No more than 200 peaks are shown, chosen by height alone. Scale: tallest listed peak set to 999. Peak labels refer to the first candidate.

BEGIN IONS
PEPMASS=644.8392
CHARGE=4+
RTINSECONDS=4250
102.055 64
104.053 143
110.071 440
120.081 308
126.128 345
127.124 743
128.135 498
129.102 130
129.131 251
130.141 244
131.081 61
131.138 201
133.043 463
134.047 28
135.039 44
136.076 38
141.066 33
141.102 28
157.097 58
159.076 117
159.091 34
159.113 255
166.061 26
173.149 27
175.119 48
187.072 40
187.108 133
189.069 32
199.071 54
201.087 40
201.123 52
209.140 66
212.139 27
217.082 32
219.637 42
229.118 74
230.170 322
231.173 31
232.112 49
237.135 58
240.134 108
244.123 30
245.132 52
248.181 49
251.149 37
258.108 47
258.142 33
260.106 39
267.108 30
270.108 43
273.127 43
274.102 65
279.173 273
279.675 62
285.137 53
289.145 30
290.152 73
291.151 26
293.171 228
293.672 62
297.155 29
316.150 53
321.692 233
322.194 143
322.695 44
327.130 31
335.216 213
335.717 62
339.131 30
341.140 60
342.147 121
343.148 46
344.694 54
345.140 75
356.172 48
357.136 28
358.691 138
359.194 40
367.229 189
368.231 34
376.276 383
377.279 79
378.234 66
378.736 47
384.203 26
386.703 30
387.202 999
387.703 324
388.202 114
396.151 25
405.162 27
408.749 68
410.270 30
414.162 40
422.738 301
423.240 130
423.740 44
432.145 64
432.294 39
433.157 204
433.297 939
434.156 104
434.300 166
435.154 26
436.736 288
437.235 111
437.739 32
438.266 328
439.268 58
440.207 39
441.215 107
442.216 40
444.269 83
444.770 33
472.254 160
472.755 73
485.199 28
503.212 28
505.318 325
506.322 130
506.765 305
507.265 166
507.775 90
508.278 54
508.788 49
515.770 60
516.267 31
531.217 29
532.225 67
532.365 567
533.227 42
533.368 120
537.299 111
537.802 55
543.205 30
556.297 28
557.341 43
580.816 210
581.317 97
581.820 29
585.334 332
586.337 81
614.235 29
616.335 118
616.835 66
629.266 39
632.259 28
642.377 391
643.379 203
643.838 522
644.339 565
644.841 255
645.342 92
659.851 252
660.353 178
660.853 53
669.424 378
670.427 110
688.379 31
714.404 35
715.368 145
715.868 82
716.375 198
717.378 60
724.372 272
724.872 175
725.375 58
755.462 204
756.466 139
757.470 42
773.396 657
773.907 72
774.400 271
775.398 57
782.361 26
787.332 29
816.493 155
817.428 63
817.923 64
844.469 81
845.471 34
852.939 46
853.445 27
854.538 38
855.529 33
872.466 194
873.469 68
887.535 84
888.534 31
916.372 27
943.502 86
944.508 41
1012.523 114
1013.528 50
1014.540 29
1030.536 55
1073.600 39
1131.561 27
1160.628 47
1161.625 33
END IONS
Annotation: 376.276 -> y1 | 433.297 -> y2 | 532.365 -> y3 | 669.424 -> y4 | 335.216 -> y4^2+ | 816.493 -> y5 | 408.749 -> y5^2+ | 887.535 -> y6 | 444.269 -> y6^2+ | 508.788 -> y7^2+ | 1073.600 -> y8 | 537.299 -> y8^2+ | 1160.628 -> y9 | 580.816 -> y9^2+ | 616.335 -> y10^2+ | 659.851 -> y11^2+ | 724.372 -> y12^2+ | 773.907 -> y13^2+ | 817.428 -> y14^2+ | 852.939 -> y15^2+ | 367.229 -> b1 | 438.266 -> b2 | 219.637 -> b2^2+ | 585.334 -> b3 | 293.171 -> b3^2+ | 716.375 -> b4 | 358.691 -> b4^2+ | 773.396 -> b5 | 387.202 -> b5^2+ | 872.466 -> b6 | 436.736 -> b6^2+ | 943.502 -> b7 | 472.254 -> b7^2+ | 1030.536 -> b8 | 515.770 -> b8^2+ | 715.368 -> y12-H2O^2+ | 1012.523 -> b8-H2O | 506.765 -> b8-H2O^2+ | 556.297 -> b9-H2O^2+ | 410.270 -> a2 | 557.341 -> a3 | 688.379 -> a4 | 844.469 -> a6 | 644.841 -> p^4+ | 129.102 -> internal-GV-CO | 131.081 -> internal-AS-CO | 141.066 -> internal-AS-H2O | 157.097 -> internal-GV | 159.076 -> internal-AS | 159.113 -> internal-SV-CO | 187.072 -> internal-GE | 187.108 -> internal-SV | 189.069 -> internal-MG | 199.071 -> internal-ES-H2O | 201.087 -> internal-EA | 201.123 -> internal-VE-CO | 209.140 -> internal-HV-CO | 217.082 -> internal-ES | 229.118 -> internal-VE | 237.135 -> internal-HV | 258.108 -> internal-GEA | 274.102 -> internal-SGE | 316.150 -> internal-SVE | 345.140 -> internal-ASGE | 356.172 -> internal-AFH | 384.203 -> internal-FHV | 102.055 -> Imm-E | 104.053 -> Imm-M | 110.071 -> Imm-H | 120.081 -> Imm-F | 230.170 -> intact tag | 126.128 -> reporter ion | 127.124 -> reporter ion | 128.135 -> reporter ion | 129.131 -> reporter ion | 130.141 -> reporter ion | 131.138 -> reporter ion | 231.173 -> intact tag M+1 | 293.672 -> b3^2+ M+1 | 335.717 -> y4^2+ M+1 | 359.194 -> b4^2+ M+1 | 368.231 -> b1 M+1 | 377.279 -> y1 M+1 | 387.703 -> b5^2+ M+1 | 388.202 -> b5^2+ M+2 | 434.300 -> y2 M+1 | 437.235 -> b6^2+ M+1 | 437.739 -> b6^2+ M+2 | 439.268 -> b2 M+1 | 444.770 -> y6^2+ M+1 | 472.755 -> b7^2+ M+1 | 507.265 -> b8-H2O^2+ M+1 | 516.267 -> b8^2+ M+1 | 533.368 -> y3 M+1 | 537.802 -> y8^2+ M+1 | 581.317 -> y9^2+ M+1 | 581.820 -> y9^2+ M+2 | 586.337 -> b3 M+1 | 616.835 -> y10^2+ M+1 | 660.353 -> y11^2+ M+1 | 660.853 -> y11^2+ M+2 | 670.427 -> y4 M+1 | 715.868 -> y12-H2O^2+ M+1 | 717.378 -> b4 M+1 | 724.872 -> y12^2+ M+1 | 725.375 -> y12^2+ M+2 | 774.400 -> b5 M+1 | 775.398 -> b5 M+2 | 817.923 -> y14^2+ M+1 | 845.471 -> a6 M+1 | 853.445 -> y15^2+ M+1 | 873.469 -> b6 M+1 | 888.534 -> y6 M+1 | 944.508 -> b7 M+1 | 1013.528 -> b8-H2O M+1 | 1014.540 -> b8-H2O M+2 | 1161.625 -> y9 M+1
Hits:
1. (+229.16)-HAFMGVASVESASGEAFHVGK(+229.16) 99%
Theoretical neutral mass: 2575.3259 Da; Error: +0.7 ppm; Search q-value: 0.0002; From protein: Alpha-2-HS-glycoprotein (AHSG, A0A8C0P2U0); Protein's organism: Canis lupus; Precursor neutral mass: 2575.328 Da

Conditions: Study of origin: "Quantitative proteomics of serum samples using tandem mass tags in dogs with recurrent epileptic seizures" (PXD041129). Organism(s): Canis lupus. The protease used was trypsin. Spectrometer: Q Exactive.